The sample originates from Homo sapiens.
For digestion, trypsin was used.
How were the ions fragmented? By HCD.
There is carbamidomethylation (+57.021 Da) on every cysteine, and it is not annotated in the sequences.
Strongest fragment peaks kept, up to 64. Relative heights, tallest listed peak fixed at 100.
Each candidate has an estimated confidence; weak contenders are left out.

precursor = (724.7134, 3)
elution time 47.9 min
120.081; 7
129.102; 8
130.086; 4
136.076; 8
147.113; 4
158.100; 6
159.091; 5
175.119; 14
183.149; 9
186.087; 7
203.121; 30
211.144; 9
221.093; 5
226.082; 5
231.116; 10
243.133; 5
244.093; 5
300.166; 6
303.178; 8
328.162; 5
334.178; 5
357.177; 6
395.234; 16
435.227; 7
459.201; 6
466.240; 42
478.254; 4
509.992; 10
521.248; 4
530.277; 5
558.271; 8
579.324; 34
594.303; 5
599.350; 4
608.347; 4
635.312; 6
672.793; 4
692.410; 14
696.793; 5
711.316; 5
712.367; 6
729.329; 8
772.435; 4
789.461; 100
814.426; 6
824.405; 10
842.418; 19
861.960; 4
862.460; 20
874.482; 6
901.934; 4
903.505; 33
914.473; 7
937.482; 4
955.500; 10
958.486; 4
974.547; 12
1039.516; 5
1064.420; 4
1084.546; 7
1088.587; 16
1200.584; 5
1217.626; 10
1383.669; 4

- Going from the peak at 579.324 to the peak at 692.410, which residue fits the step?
  Delta = 113.086; match: leucine or isoleucine (L/I) (residue mass 113.084).

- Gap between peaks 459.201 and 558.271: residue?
  The interval measures 99.070 and matches valine (V), residue mass 99.068.

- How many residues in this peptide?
  It has 22 residues.

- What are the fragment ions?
  175.119: y1
303.178: y2
466.240: y3
579.324: y4
692.410: y5
789.461: y6
395.234: y6++
903.505: y7
974.547: y8
1088.587: y9
1217.626: y10
231.116: b2
459.201: b6
558.271: b7
729.329: b10
842.418: b11
955.500: b12
1084.546: b13
1383.669: b16
772.435: y6-NH3
824.405: b11-H2O
203.121: a2
530.277: a7
814.426: a11
183.149: internal PL-CO
186.087: internal NA
211.144: internal PL
226.082: internal EN-H2O
243.133: internal LE
244.093: internal EN
357.177: internal LEN
136.076: Imm-Y

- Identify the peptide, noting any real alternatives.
  MVGGGGVGGGLLENANPLIYQR
Certainty: 0.99
Runners-up: nothing close

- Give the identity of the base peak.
  m/z 789.461 is assigned as y6, that is, the last 6 residues (PLIYQR), charge 1+.

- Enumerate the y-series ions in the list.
  y1, y2, y3, y4, y5, y6, y7, y8, y9 and y10.